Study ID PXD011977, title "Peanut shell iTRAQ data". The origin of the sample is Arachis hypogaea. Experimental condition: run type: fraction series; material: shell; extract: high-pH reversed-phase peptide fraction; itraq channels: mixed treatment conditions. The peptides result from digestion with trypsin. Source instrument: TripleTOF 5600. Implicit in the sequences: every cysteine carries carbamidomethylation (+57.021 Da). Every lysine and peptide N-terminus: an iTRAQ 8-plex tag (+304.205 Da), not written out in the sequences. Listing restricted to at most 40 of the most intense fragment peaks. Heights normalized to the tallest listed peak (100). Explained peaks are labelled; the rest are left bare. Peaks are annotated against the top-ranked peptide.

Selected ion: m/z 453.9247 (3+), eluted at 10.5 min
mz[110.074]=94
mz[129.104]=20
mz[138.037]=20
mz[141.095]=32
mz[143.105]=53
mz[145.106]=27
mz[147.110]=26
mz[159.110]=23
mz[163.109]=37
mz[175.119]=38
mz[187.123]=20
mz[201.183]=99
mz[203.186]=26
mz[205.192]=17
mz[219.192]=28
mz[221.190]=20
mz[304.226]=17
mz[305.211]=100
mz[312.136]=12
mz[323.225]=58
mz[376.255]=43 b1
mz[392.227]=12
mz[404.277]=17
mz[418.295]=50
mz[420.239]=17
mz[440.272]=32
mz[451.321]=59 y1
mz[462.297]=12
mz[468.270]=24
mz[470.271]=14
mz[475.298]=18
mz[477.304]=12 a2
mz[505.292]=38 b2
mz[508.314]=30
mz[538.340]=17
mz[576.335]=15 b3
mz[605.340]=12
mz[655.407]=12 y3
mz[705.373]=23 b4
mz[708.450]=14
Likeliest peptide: AEAEFGK
Probability correct: 95%
PTMs: only the fixed ones
Calculated mass: 1358.7655 Da
Mass error: -9.7 ppm
Share of listed intensity explained: 16%
Backbone bonds with an ion: 5 of 6
Observed mass: 1358.752 Da